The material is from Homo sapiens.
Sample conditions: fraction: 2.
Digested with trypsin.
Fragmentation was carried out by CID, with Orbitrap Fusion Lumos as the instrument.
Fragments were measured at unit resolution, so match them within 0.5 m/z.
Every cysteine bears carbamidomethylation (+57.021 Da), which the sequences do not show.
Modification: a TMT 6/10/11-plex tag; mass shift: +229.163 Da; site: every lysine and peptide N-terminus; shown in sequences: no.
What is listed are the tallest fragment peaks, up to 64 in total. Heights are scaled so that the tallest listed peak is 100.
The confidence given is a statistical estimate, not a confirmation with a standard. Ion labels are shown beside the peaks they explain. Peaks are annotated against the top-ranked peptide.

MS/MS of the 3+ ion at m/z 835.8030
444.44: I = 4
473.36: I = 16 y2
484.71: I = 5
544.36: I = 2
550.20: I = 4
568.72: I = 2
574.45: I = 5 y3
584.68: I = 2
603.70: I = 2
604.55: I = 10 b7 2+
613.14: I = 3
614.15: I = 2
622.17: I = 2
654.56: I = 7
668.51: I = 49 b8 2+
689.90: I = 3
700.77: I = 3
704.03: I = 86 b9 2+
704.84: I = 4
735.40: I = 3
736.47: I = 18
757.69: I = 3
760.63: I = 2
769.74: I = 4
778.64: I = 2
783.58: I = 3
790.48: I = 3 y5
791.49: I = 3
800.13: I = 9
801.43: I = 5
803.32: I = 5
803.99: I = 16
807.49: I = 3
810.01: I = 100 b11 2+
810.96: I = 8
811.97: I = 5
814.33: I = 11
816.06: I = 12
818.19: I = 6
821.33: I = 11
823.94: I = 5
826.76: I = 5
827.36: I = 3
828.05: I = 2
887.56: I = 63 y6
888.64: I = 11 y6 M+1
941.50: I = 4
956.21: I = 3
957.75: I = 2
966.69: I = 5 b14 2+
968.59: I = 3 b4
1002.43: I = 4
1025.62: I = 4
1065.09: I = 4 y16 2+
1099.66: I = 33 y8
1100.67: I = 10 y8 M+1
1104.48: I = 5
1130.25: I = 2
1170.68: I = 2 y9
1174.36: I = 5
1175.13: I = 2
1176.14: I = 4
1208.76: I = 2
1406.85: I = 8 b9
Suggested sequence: FSKFPAAQAPDPSETPK, probability 99%
Modifications: only the fixed ones
Explained intensity: 64%
Backbone bonds with an ion: 9 of 16
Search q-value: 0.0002
From protein: Actin-binding LIM protein 1 (ABLIM1, O14639)
Position in protein: 547-563
Organism: Homo sapiens
Precursor neutral mass: 2504.387 Da
Order not fixed by the main ion series: S2-F4, P5-A7, P10-D11, S13-E14, P16-K17